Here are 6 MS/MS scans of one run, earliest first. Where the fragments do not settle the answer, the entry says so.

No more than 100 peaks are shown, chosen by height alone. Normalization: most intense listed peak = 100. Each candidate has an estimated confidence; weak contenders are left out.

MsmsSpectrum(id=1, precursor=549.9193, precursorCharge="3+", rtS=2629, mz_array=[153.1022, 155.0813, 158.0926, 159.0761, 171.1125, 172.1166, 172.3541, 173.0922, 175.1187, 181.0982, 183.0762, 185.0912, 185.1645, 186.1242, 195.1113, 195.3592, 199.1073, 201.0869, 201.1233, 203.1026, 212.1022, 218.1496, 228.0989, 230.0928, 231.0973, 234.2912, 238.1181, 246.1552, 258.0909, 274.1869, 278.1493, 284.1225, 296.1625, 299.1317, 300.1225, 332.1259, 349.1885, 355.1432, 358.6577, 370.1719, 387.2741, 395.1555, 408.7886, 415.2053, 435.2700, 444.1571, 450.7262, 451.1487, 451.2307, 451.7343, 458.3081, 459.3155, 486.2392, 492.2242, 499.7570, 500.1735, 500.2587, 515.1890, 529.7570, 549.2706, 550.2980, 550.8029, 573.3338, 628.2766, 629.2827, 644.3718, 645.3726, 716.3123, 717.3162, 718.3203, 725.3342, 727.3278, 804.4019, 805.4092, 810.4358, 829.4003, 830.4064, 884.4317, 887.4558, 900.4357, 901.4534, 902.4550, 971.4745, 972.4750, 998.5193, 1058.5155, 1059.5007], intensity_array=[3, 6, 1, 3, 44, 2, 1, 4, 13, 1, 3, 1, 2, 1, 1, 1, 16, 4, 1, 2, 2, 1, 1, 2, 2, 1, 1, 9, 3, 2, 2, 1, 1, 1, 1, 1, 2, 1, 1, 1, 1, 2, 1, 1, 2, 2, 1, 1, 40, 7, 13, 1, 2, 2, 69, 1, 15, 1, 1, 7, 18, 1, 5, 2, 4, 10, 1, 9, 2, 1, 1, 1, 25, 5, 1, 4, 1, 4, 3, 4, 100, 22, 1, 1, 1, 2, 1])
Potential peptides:
1. EATESASAAISHMDAR picked at isotope +1 (fairly high)
Labelled peaks: y1-NH3 (158.0926), a2 (173.0922), y1 (175.1187), y3(2+) (181.0982), b2-H2O (183.0762), b2 (201.0869), y2 (246.1552), b3-H2O (284.1225), y6(2+) (358.6577), y7(2+) (415.2053), y8(2+) (450.7262), y8(2+) 13C (451.2307), y8(2+) 13C2 (451.7343), y9(2+) (486.2392), y4 (492.2242), y10(2+) (529.7570), y5 (629.2827), y6 (716.3123), y6 13C (717.3162), y6 13C2 (718.3203), y7 (829.4003), y7 13C (830.4064), y8 (900.4357), y9 (971.4745), y9 13C (972.4750), y10 (1058.5155)

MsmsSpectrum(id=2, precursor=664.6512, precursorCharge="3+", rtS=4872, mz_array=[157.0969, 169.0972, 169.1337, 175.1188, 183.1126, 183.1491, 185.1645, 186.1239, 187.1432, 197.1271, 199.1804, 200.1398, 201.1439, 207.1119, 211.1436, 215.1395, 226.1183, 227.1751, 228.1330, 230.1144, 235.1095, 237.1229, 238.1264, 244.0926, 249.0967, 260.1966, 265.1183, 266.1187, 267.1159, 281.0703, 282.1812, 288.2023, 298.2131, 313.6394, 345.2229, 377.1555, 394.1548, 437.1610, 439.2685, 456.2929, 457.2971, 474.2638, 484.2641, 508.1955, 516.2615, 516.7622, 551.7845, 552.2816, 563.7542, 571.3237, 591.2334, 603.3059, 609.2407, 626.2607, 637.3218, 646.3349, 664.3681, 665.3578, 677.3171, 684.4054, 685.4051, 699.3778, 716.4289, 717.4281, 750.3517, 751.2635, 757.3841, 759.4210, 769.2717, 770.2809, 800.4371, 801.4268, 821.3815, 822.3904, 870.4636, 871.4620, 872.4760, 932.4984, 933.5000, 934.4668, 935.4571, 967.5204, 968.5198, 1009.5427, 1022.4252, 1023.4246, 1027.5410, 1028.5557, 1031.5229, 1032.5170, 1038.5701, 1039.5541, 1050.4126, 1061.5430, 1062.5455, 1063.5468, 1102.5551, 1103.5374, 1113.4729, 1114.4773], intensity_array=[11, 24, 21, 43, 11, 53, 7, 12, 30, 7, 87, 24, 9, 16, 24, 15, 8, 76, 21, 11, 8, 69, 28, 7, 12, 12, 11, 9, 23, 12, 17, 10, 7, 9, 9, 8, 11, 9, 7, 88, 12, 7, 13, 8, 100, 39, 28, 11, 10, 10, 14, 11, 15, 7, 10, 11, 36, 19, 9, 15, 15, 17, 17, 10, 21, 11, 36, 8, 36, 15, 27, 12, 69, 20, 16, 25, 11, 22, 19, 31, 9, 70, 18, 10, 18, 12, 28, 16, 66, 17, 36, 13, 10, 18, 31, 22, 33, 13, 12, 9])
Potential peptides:
1. C[Pyro-carbamidomethyl]HLNTC[Carbamidomethyl]PVGVATQDPALR (medium)
Labelled peaks: y1 (175.1188), int GVA (228.1330), b2 (281.0703), int PAL (282.1812), y2 (288.2023), b3 (394.1548), y4-NH3 (439.2685), y4 (456.2929), y4 13C (457.2971), b4 (508.1955), y5 (571.3237), b5-H2O (591.2334), b5 (609.2407), y6 (699.3778), b6-H2O (751.2635), b6 (769.2717), b6 13C (770.2809), y7 (800.4371), y8 (871.4620), y10-H2O (1009.5427), b9 (1022.4252), b9 13C (1023.4246), y10 (1027.5410)

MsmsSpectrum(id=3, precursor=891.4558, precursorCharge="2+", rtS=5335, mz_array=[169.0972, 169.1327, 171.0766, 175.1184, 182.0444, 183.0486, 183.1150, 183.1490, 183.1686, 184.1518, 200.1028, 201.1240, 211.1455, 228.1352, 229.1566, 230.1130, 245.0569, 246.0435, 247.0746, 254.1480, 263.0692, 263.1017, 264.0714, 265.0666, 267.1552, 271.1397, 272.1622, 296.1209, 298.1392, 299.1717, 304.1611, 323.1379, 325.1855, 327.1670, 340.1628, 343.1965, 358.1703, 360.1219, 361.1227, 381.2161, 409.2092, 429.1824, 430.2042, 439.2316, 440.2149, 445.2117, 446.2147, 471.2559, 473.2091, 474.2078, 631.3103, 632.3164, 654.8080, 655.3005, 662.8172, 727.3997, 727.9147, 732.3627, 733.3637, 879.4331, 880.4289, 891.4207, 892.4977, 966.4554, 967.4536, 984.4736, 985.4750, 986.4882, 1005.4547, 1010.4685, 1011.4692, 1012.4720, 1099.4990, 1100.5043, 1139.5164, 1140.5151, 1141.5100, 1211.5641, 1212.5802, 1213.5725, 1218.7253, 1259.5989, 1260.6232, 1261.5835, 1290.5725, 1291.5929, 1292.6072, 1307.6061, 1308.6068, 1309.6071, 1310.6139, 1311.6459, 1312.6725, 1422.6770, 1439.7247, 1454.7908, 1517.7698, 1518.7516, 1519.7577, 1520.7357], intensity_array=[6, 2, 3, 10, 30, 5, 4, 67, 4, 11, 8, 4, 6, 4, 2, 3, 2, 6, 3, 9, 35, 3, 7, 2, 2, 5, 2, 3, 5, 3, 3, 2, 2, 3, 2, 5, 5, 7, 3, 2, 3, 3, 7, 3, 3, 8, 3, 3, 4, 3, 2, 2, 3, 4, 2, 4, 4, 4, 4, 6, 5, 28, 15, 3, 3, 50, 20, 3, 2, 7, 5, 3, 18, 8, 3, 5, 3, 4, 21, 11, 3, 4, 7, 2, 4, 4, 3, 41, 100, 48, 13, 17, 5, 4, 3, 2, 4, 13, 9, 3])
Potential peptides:
1. LSAAQVIDPTQLDT[Dehydrated]DGR (low)
2. LSAAQVIDPTQLDTD[Dehydrated]GR (very low)
Too few site-determining ions to place the modification firmly.
Labelled peaks for the leading candidate: y1 (175.1184), b2-H2O (183.1150), b2 (201.1240), int SAA (230.1130), b3-H2O (254.1480), int AAQ (271.1397), b3 (272.1622), int AQV (299.1717), b4-H2O (325.1855), int PTQ (327.1670), b4 (343.1965), int SAAQ (358.1703), y4 (430.2042), int QLDT[Dehydrated] (440.2149), b5 (471.2559), y9-H2O (966.4554), y9-NH3 (967.4536), y9 (984.4736), y9 13C (985.4750), y10 (1099.4990), y10 13C (1100.5043), y11 (1212.5802), y12 (1311.6459), y13-NH3 (1422.6770), y13 (1439.7247)

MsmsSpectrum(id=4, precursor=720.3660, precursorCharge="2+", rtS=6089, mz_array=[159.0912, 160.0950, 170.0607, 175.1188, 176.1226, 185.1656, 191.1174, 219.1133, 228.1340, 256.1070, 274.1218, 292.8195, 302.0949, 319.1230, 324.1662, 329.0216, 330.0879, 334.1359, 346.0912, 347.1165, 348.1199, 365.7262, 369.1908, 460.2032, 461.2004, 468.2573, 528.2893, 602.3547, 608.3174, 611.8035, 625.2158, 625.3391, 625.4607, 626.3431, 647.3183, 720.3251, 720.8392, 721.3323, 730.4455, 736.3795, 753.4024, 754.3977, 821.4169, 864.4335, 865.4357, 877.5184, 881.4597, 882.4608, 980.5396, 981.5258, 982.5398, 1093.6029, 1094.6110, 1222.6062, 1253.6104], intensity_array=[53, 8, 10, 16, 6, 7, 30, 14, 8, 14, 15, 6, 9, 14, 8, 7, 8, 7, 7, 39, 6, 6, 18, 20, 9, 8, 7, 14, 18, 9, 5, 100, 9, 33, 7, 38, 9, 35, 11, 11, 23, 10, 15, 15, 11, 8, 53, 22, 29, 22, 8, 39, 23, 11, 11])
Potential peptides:
1. WC[Carbamidomethyl]LVQQPPQQR (high)
Labelled peaks: immonium W (159.0912), immonium W 13C (160.0950), y1 (175.1188), int VQ (228.1340), int C[Carbamidomethyl]L (274.1218), a2 (319.1230), b2 (347.1165), b2 13C (348.1199), b3 (460.2032), y4 (528.2893), y5-NH3 (608.3174), y5 (625.3391), y5 13C (626.3431), y6-NH3 (736.3795), y6 (753.4024), y7-NH3 (864.4335), y7-NH3 13C (865.4357), y7 (881.4597), y7 13C (882.4608), y8 (980.5396), y9 (1093.6029), y9 13C (1094.6110)

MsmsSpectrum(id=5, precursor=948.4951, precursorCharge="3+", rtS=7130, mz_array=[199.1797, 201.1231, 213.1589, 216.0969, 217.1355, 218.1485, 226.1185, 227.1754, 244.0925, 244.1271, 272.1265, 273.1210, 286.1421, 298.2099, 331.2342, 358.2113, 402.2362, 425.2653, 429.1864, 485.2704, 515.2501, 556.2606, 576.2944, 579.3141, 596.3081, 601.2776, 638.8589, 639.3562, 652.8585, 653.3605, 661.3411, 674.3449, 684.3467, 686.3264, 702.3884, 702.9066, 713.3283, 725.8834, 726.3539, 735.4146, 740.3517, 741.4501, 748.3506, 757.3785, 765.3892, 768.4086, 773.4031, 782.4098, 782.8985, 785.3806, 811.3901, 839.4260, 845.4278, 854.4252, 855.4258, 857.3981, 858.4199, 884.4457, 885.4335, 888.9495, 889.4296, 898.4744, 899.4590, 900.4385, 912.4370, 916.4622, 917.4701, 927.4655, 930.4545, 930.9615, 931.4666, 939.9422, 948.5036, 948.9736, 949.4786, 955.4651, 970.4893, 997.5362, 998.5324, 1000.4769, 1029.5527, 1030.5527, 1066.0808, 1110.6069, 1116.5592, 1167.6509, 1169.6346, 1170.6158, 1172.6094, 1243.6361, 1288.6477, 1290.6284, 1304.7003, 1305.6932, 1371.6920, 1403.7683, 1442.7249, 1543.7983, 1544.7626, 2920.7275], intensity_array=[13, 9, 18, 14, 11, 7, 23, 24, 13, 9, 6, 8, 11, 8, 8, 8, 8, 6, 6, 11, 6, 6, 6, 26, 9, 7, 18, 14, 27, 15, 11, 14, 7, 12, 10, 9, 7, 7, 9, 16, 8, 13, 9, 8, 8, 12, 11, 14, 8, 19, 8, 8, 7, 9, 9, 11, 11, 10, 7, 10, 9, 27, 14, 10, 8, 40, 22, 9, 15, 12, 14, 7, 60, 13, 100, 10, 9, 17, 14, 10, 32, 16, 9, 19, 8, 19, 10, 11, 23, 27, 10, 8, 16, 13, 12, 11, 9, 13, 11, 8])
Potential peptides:
1. VSGLSQSNGVITGVTAQDVIGGETFHLR picked at isotope +1 (medium)
2. VSGLSQSN[Deamidated]GVITGVTAQDVIGGETFHLR (very low)
The extra dalton could be deamidation or an isotope peak.
Labelled peaks for the leading candidate: b3-H2O (226.1185), b3 (244.1271), y3 (425.2653), y6-NH3 (785.3806), b10-NH3 (912.4370), y8 (916.4622), y8 13C (917.4701), y9 (1029.5527), y9 13C (1030.5527), y10-H2O (1110.6069), y11 (1243.6361), y12 (1371.6920), y13 (1442.7249), y14 (1543.7983)

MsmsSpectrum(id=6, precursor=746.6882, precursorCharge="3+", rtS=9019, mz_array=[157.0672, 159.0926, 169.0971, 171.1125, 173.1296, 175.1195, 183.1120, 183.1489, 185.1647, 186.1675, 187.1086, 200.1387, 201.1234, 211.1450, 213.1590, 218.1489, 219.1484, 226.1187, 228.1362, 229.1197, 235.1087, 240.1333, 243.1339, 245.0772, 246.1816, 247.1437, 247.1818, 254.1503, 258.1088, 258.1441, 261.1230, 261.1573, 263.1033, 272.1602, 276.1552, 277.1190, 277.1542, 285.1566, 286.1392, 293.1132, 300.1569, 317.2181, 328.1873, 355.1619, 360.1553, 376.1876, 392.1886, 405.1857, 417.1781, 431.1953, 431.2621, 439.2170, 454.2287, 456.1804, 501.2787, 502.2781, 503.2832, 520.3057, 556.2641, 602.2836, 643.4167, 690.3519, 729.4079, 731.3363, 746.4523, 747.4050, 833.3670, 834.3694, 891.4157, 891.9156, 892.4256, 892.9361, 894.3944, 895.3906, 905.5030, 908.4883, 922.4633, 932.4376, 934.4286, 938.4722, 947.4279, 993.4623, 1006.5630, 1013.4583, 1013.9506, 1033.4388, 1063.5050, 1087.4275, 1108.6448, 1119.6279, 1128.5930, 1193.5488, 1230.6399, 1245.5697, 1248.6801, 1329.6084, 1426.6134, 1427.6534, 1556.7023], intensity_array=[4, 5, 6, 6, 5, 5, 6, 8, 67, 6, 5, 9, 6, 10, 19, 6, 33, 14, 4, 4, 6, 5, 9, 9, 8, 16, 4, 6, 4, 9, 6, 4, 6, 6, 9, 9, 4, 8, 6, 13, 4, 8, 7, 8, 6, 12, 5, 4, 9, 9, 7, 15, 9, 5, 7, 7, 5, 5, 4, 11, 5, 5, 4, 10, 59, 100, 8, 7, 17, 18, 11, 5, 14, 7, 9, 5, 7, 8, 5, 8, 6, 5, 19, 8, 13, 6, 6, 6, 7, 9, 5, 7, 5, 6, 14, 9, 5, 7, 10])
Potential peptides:
1. IVDEPQEVLEAVYEYYEK plus a sodium ion in place of a proton (+21.982 Da), site not determined (fairly high)
Labelled peaks: a2 (185.1647), a2 13C (186.1675), b2 (213.1590), y2-H2O (258.1441), y2 (276.1552), int EAV (300.1569), b3 (328.1873), int EPQ (355.1619), y3 (439.2170), int YEY (456.1804), y4 (602.2836), y5 (731.3363), b7 (833.3670), b7 13C (834.3694), y14(2+) (891.4157), y14(2+) 13C (891.9156), y6 (894.3944), y6 13C (895.3906), b8 (932.4376), y15-NH3(2+) (947.4279), y7 (993.4623), y16(2+) (1013.4583), y9 (1193.5488), y12 (1556.7023)

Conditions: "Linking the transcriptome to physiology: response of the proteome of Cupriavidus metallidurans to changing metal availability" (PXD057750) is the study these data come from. Taxonomy: Cupriavidus metallidurans CH34. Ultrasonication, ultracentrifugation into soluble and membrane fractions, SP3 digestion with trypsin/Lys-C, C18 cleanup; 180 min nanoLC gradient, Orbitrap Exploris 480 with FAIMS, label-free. Conditions of this sample: medium: Tris-buffered mineral salt medium with sodium gluconate. Proteins were proteolysed with trypsin. Fragment spectra were generated by HCD and measured on Orbitrap Exploris 480.